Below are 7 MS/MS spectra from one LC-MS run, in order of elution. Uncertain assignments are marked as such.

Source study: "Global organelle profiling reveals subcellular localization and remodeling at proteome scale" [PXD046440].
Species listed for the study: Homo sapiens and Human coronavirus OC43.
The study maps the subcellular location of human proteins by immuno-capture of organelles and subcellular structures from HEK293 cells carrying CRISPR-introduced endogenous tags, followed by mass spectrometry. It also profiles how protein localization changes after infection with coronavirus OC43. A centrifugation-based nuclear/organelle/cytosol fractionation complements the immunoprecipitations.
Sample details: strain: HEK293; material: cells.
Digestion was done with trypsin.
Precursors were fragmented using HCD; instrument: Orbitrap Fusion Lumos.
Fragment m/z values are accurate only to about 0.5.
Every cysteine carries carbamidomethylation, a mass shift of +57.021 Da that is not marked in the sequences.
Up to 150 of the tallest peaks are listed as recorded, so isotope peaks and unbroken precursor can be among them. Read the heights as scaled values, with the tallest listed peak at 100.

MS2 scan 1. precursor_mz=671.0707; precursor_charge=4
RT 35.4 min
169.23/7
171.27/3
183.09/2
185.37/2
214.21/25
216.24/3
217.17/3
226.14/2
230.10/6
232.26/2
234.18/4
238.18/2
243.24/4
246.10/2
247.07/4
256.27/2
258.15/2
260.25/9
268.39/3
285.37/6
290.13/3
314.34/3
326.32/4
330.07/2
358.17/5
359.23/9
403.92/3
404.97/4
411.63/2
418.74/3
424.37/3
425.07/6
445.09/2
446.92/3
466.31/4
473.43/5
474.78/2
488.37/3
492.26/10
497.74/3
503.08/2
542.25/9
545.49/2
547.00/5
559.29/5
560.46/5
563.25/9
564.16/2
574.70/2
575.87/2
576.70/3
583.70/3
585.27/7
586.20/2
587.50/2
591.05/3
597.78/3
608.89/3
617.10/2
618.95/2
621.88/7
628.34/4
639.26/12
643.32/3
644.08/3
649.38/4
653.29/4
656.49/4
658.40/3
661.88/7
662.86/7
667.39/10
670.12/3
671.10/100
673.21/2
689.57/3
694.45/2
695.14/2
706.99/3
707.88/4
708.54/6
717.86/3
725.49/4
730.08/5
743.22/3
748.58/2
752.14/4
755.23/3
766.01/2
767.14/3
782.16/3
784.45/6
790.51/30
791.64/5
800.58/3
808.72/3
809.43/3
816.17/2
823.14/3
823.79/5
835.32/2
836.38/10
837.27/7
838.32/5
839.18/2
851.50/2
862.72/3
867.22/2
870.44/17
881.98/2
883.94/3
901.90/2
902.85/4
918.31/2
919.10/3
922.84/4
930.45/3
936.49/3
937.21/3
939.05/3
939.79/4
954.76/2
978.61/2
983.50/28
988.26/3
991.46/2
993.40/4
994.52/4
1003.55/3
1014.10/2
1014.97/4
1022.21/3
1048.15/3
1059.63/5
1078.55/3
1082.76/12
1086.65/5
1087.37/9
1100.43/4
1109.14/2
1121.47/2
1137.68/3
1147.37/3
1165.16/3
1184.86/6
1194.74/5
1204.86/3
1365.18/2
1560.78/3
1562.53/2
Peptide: AAAVPVEFQEHHLSEVQNMASEEK selected as M+1
ID confidence: 0.70
Other candidates: AAAVPVEFQEHHLSEVQN(+0.98)MASEEK 0.05; AAAVPVEFQ(+0.98)EHHLSEVQNMASEEK 0.05
What each peak is (top candidate): 492.26 [y4], 563.25 [y5], 694.45 [y6], 936.49 [y8], 1022.21 [y17^2], 1184.86 [y20^2], 870.44 [y23^3], 214.21 [b3], 937.21 [b17^2], 1059.63 [b19^2], 258.15 [y2-18], 918.31 [y8-18], 790.51 [y20^3 or y7-18], 564.16 [y5 iso1]

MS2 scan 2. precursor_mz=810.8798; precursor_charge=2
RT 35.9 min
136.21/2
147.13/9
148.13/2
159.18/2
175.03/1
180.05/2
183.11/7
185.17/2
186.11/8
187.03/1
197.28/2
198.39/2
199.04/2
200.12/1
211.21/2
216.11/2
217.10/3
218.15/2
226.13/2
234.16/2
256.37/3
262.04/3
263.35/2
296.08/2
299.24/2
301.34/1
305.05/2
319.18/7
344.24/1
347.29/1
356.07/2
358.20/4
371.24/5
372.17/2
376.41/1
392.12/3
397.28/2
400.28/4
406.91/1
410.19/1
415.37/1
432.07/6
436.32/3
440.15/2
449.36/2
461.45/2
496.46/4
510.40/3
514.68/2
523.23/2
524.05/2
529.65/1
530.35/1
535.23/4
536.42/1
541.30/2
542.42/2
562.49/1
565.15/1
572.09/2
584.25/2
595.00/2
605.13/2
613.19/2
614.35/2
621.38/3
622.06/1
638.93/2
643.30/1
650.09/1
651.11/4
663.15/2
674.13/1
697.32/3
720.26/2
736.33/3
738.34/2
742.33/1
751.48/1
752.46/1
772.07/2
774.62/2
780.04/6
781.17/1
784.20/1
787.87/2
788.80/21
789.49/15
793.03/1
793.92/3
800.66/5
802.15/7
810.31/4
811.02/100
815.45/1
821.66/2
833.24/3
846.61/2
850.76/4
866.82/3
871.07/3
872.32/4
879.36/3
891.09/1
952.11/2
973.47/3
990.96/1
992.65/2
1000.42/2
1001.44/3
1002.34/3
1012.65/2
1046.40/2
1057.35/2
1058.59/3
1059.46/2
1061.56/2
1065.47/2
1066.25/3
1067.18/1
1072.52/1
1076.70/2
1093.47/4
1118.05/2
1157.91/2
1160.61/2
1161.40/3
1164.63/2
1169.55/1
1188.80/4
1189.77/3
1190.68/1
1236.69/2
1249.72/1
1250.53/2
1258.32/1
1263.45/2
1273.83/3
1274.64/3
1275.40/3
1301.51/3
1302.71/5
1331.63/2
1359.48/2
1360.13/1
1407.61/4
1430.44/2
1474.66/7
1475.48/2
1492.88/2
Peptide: RVDENWAEGMLGDK selected as M+1
ID confidence: 0.99
PTMs: none; Calculated monoisotopic mass: 1618.7410 Da; Matched intensity: 10%; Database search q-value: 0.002
What each peak is: 147.13 [y1], 262.04 [y2], 319.18 [y3], 432.07 [y4], 1249.72 [y11], 256.37 [b2], 371.24 [b3], 1000.42 [b8], 1057.35 [b9], 1301.51 [b11], 415.37 [y4-17], 1160.61 [a10], 159.18 [imm(W)], 372.17 [b3 iso1]

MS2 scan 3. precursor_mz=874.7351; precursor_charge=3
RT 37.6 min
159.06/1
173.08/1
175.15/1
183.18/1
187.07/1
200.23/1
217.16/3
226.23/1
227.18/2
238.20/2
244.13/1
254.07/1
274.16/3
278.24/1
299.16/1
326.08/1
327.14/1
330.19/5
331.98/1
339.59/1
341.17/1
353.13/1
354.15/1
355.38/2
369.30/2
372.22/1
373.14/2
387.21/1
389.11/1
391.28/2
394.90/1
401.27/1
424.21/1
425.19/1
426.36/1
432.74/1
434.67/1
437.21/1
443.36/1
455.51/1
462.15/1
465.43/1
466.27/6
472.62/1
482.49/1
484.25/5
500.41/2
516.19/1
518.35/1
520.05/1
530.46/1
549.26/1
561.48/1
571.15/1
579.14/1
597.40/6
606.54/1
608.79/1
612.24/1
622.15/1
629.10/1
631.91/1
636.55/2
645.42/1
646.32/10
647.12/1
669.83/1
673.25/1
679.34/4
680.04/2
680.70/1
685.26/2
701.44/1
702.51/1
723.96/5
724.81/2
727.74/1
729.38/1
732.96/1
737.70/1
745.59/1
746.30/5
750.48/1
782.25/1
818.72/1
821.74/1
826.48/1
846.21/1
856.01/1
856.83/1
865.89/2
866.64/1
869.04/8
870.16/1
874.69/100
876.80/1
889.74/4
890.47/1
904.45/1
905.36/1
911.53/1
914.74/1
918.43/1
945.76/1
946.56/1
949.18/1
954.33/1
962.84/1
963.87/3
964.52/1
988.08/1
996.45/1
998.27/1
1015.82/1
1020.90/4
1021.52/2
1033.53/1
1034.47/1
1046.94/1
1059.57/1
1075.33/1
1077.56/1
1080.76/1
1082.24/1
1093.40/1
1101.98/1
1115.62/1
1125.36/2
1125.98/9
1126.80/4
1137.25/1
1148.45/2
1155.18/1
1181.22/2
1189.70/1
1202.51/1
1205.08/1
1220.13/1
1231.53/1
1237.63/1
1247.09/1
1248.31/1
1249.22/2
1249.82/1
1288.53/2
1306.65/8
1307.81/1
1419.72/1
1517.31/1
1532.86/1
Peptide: QDQPIDFSEDARPSPCYQLAQ(+0.98)R
ID confidence: 0.30
Other candidates: QDQPIDFSEDARPSPCYQ(+0.98)LAQR 0.25; QDQPIDFSEDARPSPCYQLAQR selected as M+1 0.10
What each peak is (top candidate): 175.15 [y1], 782.25 [y13^2], 889.74 [y15^2], 963.87 [y16^2], 1020.90 [y17^2], 1077.56 [y18^2], 1125.98 [y19^2], 244.13 [b2], 372.22 [b3], 466.27 [b8^2], 750.48 [b13^2], 1181.22 [y20-18^2], 354.15 [b3-18], 679.34 [b6-18], 869.04 [parent-18^3]

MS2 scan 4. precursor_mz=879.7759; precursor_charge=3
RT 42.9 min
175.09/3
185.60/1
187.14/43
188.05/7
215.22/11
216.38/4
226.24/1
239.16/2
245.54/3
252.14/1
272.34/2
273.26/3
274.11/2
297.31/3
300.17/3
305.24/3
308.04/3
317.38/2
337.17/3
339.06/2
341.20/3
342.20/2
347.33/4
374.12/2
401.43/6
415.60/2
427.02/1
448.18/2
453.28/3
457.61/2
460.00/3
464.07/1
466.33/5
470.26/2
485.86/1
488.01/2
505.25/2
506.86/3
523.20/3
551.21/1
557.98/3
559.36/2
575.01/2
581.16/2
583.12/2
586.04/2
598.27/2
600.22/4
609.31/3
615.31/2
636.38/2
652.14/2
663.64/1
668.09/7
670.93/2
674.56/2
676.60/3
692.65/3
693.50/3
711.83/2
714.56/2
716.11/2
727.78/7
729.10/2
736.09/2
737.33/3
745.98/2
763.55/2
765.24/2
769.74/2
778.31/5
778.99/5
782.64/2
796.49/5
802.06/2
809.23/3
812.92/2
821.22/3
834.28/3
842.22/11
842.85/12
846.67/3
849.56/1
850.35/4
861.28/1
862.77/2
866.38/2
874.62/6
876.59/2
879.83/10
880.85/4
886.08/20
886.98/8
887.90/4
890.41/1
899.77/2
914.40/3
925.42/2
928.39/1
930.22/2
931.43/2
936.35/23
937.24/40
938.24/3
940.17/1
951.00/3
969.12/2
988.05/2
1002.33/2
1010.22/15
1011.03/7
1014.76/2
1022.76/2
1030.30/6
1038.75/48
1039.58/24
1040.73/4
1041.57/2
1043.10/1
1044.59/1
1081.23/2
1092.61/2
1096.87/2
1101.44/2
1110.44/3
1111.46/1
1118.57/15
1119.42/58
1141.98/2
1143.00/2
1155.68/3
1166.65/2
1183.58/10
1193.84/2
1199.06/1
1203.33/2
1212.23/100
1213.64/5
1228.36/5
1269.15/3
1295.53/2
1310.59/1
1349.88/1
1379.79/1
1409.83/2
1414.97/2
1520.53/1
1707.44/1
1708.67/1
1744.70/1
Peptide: TLGECGFTSQTARPQ(+0.98)APATVGLAFR
ID confidence: 0.50
Other candidates: TLGECGFTSQTARPQAPATVGLAFR selected as M+1 0.35; TLGECGFTSQ(+0.98)TARPQAPATVGLAFR 0.10
What each peak is (top candidate): 175.09 [y1], 763.55 [y7], 778.99 [y15^2], 842.85 [y16^2], 937.24 [y18^2], 1010.22 [y19^2], 1119.42 [y21^2], 1183.58 [y22^2], 1212.23 [y23^2], 215.22 [b2], 272.34 [b3], 401.43 [b4], 866.38 [b8], 305.24 [y2-17], 187.14 [a2]

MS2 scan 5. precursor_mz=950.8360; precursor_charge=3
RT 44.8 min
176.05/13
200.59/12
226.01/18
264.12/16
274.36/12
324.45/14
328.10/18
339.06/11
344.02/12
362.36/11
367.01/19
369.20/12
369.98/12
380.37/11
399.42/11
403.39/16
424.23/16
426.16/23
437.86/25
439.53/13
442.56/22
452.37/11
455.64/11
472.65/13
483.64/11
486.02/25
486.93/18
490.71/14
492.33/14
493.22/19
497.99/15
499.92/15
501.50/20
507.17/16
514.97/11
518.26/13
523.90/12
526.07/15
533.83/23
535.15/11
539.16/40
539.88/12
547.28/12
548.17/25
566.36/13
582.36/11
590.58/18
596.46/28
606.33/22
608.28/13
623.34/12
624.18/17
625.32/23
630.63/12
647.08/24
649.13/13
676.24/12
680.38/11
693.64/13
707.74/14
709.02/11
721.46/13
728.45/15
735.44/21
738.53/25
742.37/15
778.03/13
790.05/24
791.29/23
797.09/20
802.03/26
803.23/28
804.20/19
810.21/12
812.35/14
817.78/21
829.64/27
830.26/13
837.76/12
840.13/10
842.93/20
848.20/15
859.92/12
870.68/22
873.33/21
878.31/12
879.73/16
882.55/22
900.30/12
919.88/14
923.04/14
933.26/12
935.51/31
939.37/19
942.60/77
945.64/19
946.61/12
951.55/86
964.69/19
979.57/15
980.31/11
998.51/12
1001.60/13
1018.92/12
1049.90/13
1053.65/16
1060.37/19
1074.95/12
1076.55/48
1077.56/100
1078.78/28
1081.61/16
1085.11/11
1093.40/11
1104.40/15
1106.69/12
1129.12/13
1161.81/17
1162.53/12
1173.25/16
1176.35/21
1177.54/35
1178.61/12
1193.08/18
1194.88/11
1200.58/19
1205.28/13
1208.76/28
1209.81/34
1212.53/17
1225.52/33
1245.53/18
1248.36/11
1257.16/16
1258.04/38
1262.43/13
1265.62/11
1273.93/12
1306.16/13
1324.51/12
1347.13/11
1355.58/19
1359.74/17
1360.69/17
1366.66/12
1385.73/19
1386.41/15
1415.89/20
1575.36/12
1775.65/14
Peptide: HELLLGAGSGPGAGQQQATPGALLQAGPPR selected as M+1
ID confidence: 0.55
Other candidates: HELLLGAGSGPGAGQQQ(+0.98)ATPGALLQAGPPR 0.10; HELLLGAGSGPGAGQQ(+0.98)QATPGALLQAGPPR 0.05; HELLLGAGSGPGAGQ(+0.98)QQATPGALLQAGPPR 0.05
What each peak is (top candidate): 369.20 [y3], 426.16 [y4], 625.32 [y6], 738.53 [y7], 979.57 [y10], 1076.55 [y11], 539.16 [y11^2], 1177.54 [y12], 493.22 [b4], 606.33 [b5], 935.51 [b10], 964.69 [b21^2], 1212.53 [b26^2], 878.31 [b9 or b19-18^2], 1178.61 [y12 iso1]

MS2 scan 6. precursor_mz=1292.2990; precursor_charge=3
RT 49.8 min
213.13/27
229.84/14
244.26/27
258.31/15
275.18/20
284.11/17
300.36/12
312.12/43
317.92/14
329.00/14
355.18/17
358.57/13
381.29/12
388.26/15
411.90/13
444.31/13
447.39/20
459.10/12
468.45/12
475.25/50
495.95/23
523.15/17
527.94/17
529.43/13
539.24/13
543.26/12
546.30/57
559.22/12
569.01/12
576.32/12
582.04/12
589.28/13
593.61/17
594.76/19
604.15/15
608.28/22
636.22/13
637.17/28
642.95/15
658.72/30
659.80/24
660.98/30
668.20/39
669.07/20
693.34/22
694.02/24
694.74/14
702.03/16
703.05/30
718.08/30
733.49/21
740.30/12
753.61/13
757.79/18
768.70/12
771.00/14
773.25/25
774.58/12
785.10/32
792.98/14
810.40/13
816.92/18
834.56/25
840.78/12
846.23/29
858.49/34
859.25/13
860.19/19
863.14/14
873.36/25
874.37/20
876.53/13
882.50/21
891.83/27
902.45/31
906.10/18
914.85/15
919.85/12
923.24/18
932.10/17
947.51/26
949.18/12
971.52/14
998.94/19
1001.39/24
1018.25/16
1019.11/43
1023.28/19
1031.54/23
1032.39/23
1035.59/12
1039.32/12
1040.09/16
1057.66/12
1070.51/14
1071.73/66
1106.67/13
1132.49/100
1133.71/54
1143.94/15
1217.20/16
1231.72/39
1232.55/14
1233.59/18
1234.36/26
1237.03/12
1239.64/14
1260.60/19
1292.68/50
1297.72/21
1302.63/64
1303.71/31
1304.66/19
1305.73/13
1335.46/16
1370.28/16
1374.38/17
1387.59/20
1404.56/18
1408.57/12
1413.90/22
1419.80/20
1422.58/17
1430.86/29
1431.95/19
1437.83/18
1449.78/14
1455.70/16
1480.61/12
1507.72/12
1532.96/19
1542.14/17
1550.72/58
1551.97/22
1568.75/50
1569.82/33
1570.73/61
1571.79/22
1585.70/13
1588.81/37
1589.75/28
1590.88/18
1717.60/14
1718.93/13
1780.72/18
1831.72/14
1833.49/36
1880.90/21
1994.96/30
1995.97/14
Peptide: LPLQQHETASQTSFPDVYNEGTQAVTEENIASLQK selected as M+1
ID confidence: 0.75
Other candidates: LPLQQHETASQ(+0.98)TSFPDVYNEGTQAVTEENIASLQK 0.05
What each peak is (top candidate): 275.18 [y2], 388.26 [y3], 475.25 [y4], 546.30 [y5], 902.45 [y8], 1031.54 [y9], 1132.49 [y10], 1231.72 [y11], 1302.63 [y12], 1430.86 [y13], 1588.81 [y15], 1994.96 [y18], 1880.90 [y34^2], 947.51 [b8], 1233.59 [b11], 668.20 [b12^2], 1568.75 [b14], 785.10 [b14^2], 1550.72 [b14-18], 1232.55 [y11 iso1], 1303.71 [y12 iso1], 1431.95 [y13 iso1], 1569.82 [b14 iso1], 1589.75 [y15 iso1], 1995.97 [y18 iso1]

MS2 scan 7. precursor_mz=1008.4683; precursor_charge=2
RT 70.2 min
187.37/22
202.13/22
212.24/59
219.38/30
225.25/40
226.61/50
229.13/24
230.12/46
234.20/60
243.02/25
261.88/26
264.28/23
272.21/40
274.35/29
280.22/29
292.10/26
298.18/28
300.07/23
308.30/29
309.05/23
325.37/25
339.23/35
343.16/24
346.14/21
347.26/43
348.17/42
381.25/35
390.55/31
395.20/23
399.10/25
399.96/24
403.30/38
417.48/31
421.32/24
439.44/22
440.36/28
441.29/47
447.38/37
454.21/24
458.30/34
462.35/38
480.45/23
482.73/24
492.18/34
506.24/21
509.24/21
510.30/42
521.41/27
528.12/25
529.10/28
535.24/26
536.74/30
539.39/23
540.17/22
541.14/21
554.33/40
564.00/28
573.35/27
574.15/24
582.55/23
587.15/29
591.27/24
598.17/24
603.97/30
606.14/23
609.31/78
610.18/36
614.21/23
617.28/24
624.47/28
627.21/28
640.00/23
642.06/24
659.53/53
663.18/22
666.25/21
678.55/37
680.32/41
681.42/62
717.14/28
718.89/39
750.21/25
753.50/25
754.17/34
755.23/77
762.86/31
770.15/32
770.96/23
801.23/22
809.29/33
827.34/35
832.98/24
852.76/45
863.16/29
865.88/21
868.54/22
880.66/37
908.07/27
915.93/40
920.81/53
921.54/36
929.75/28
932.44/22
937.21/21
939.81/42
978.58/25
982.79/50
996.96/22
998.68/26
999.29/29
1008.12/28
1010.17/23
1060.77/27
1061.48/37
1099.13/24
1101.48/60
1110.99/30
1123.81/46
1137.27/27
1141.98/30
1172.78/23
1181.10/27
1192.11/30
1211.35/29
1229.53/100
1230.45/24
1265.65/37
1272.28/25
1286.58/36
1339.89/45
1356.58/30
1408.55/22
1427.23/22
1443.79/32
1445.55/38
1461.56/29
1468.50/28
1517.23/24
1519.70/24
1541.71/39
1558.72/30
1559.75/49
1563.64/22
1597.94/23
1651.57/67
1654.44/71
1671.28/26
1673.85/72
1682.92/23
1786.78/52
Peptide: QTIDNSQGAYQ(+0.98)EAFDISK
ID confidence: 0.50
Other candidates: QTIDNSQGAYQEAFDISK selected as M+1 0.40
Either deamidation, or the instrument picked a heavier isotope.
What each peak is (top candidate): 234.20 [y2], 347.26 [y3], 462.35 [y4], 609.31 [y5], 680.32 [y6], 809.29 [y7], 1101.48 [y9], 1229.53 [y11], 1558.72 [y14], 1673.85 [y15], 1786.78 [y16], 230.12 [b2], 343.16 [b3], 458.30 [b4], 591.27 [y5-18], 554.33 [b5-18], 827.34 [b8-17], 202.13 [a2], 610.18 [y5 iso1], 1230.45 [y11 iso1]